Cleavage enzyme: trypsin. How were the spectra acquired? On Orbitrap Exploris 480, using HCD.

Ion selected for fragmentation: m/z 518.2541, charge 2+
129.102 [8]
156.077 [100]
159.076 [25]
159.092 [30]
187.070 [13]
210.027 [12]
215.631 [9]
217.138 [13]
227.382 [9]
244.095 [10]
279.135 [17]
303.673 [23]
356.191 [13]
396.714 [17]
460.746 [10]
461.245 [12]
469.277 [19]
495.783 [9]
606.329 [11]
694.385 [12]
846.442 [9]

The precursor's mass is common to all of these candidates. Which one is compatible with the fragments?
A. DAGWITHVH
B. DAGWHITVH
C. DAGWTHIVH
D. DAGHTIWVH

Best fit: B
Match counts for b and y ions: 7 for A, 9 for B, 7 for C and 5 for D.

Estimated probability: 99%
Peaks accounted for:
156.077  y1
159.076  a2
159.092  immonium W
187.070  b2
244.095  b3
303.673  y5 2+
356.191  y3
396.714  y6 2+
460.746  y8 2+
469.277  y4
606.329  y5